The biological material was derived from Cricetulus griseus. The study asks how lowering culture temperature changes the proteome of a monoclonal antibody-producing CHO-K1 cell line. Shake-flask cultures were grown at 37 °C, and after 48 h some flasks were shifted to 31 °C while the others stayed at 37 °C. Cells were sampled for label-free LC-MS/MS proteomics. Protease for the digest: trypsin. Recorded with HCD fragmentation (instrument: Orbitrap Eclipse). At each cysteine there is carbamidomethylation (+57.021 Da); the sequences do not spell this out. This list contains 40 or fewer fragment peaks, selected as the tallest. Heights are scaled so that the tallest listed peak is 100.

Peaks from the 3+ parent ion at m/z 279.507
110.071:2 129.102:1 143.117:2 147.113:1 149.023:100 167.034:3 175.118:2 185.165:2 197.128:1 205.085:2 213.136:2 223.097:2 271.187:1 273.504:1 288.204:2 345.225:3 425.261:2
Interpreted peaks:
175.118 y1+
288.204 y2+
425.261 y3+
213.136 y3++
273.504 precursor-H2O+++
110.071 imm H
Assignment: QLAVHLR (probable)
Monoisotopic mass: 835.5028 Da
Explained intensity: 9%
Bond coverage: 3 of 6
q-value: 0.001
Neutral mass: 835.499 Da
Stretches of unproven order: Q1-V4